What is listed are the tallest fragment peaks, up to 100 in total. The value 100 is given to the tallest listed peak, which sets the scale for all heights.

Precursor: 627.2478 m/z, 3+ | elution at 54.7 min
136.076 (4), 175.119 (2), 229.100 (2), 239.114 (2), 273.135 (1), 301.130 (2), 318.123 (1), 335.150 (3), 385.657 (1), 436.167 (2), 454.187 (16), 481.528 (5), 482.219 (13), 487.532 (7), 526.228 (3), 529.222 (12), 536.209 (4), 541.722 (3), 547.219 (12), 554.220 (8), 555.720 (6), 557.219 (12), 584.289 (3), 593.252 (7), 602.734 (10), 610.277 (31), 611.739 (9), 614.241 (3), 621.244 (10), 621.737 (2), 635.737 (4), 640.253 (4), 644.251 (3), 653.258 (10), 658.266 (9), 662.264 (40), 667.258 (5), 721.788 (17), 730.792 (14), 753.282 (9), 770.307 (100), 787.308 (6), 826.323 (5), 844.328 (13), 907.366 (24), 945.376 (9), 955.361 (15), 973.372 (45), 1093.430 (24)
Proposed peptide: C[+39.9949]LYHTEGEHC[+57.0215]QFC[+57.0215]R (confidence 70%)
Neutral mass: 1878.722 Da
Peak annotations:
136.076,imm. Y
175.119,y(1)
229.100,a(2)
239.114,internal-HT
273.135,internal-YH-CO
301.130,internal-YH
318.123,y(2)-NH3
335.150,y(2)
385.657,y(5)^2+
436.167,internal-C[+57.0215]QF
454.187,y(6)^2+
482.219,y(3)
487.532,y(11)^3+
529.222,a(4)
547.219,y(8)^2+
555.720,b(9)^2+
557.219,b(4)
593.252,y(4)-NH3
602.734,y(9)-H2O^2+
610.277,y(4)
611.739,y(9)^2+
621.244,prec-H2O^3+
635.737,b(10)^2+
640.253,b(5)-H2O
653.258,y(10)-H2O^2+
658.266,b(5)
662.264,y(10)^2+
721.788,y(11)-H2O^2+
730.792,y(11)^2+
753.282,y(5)-NH3
770.307,y(5)
787.308,b(6)
826.323,b(7)-H2O
844.328,b(7)
907.366,y(6)
945.376,a(8)
955.361,b(8)-H2O
973.372,b(8)
1093.430,y(8)

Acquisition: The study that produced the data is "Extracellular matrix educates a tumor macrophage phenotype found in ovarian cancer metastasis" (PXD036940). The sample was taken from Homo sapiens. The study asks whether the tumor extracellular matrix directly educates tumor-associated macrophage phenotypes in ovarian cancer omental metastasis. Patient metastatic tissues were decellularized, and their ECM composition was profiled by ECM-focused proteomics; these profiles were grouped into ECM composition groups and related to disease score and immune cell counts. Monocytes were then cultured on the decellularized tissues. Sample details: clinical group: ovarian cancer metastasis; extract: ECM enrichment, urea solubilization, trypsin digest. Enzyme: trypsin. Analysis was carried out on Q Exactive.